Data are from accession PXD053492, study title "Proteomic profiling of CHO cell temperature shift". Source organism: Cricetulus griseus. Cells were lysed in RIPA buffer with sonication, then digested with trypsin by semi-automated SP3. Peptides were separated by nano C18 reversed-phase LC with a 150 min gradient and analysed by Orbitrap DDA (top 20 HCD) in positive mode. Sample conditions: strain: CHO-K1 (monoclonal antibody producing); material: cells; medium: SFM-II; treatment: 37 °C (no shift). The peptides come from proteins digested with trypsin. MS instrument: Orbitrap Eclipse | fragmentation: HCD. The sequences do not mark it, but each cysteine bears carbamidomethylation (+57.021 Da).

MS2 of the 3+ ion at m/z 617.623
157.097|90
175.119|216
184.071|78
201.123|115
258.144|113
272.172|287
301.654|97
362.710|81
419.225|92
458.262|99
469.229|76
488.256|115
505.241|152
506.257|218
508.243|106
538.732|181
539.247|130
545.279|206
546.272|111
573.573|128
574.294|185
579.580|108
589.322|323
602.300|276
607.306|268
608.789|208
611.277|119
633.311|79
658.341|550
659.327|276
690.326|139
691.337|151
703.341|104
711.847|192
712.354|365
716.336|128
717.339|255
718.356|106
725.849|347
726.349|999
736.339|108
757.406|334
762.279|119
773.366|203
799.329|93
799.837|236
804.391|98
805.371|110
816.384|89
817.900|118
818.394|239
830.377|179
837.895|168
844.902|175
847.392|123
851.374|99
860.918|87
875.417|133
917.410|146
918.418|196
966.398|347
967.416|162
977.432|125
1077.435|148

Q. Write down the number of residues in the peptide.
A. A total of 17 residues.

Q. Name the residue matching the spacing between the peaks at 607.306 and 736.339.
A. Peak-to-peak difference 129.033; matches glutamate (E), residue mass 129.043.

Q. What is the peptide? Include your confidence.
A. {"KETVEAVQDDETSSQGK": "99%"}

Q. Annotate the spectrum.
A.
* 258.14 = b2
* 419.23 = y4
* 458.26 = b4
* 506.26 = y5
* 538.73 = y10-18^2+
* 607.31 = y6
* 658.34 = b6
* 736.34 = y7
* 757.41 = b7
* 851.37 = y8
* 966.40 = y9
* 1077.44 = y10-17

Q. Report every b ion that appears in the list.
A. b2, b4, b6 and b7.

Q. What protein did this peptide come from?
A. Dedicator of cytokinesis protein 11 isoform X2 (Dock11, A0A9J7GLG5), residues 283 to 299.

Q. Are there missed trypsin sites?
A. It contains 1, located after K1.

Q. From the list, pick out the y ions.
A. y4, y5, y6, y7, y8 and y9.